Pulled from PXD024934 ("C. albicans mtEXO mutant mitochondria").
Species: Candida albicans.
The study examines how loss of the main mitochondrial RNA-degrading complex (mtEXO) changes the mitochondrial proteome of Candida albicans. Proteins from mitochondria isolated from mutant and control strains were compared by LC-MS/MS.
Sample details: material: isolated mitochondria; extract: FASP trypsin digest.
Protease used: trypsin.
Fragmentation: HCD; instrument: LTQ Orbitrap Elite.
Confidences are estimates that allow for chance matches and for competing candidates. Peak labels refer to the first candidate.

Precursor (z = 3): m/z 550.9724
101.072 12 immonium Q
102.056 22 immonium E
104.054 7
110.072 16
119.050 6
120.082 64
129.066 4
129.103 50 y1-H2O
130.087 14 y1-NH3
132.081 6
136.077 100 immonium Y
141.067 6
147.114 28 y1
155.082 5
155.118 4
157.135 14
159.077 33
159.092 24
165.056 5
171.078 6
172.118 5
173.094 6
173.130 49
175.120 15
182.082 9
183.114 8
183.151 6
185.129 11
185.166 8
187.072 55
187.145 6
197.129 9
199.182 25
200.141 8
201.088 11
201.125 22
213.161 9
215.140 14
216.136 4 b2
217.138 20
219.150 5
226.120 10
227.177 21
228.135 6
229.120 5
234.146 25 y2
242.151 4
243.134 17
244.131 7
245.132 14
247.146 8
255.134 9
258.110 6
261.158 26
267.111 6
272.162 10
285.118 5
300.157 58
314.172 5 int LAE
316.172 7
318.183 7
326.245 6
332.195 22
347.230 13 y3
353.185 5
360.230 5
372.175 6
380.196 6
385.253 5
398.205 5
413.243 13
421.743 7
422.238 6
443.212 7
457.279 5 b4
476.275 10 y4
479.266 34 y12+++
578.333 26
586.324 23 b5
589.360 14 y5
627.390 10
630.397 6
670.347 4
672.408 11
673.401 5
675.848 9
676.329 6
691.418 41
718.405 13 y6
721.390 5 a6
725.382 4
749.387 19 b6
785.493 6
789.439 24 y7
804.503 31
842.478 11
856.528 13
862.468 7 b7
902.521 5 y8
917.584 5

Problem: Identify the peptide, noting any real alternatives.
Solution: KSLQEYLAELELSK (0.99)